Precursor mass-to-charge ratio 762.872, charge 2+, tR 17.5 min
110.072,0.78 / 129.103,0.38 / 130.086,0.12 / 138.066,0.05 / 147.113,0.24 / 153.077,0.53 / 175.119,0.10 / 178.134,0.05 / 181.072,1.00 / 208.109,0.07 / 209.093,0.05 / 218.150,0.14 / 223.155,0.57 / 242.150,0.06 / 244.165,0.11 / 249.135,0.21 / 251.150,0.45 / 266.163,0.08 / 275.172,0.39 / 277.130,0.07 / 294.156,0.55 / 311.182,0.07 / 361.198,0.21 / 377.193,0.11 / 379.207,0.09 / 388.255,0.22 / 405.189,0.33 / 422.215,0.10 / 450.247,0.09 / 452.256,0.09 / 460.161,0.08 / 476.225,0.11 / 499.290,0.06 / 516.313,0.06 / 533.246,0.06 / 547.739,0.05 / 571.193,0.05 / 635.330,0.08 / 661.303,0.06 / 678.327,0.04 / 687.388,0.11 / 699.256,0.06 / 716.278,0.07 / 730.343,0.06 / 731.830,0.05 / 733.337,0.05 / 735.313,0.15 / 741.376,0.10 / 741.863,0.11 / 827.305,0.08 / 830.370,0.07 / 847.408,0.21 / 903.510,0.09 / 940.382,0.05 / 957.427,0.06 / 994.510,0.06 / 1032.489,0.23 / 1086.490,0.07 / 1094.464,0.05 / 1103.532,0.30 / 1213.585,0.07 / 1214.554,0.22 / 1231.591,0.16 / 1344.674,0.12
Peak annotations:
ion	m/z
b1	181.07
imm. H	110.07
b2	294.16
a1	153.08
y3	275.17
y1-H2O	129.10
b3-NH3	405.19
y11	1103.53
y1	147.11
y10	1032.49
y12-NH3	1214.55
y4	388.26
y8	847.41
y12	1231.59
y2	218.15
y1-NH3	130.09
y13	1344.67
b4-NH3	476.23
y7	687.39
b3	422.22
int. QC[Carbamidomethyl]GN	460.16
a2	266.16
y11-NH3	1086.49
int. IQ	242.15
b6-NH3	661.30
b5-NH3	533.25
y5	516.31
y5-NH3	499.29
b6	678.33
Suggested sequence: [Carbamyl]-HIQAGQC[Carbamidomethyl]GNQIGAK
Estimated probability: 0.50
Other contenders: [Carbamyl]-HLQAGQC[Carbamidomethyl]GNQIGAK (0.50)
I/L variants: identical fragment masses.
Measured neutral mass: 1523.729 Da

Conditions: The biological material was derived from Homo sapiens. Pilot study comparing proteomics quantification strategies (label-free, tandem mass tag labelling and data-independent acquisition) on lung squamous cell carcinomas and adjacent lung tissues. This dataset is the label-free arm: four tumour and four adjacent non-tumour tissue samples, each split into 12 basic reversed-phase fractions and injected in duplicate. Experimental condition: material: lung tissue; clinical group: lung squamous cell carcinoma tumor; method: label-free LC-MS/MS, Q Exactive, basic reversed-phase fractionation; fraction: bRPLC fraction 04. MS/MS fragmentation: HCD.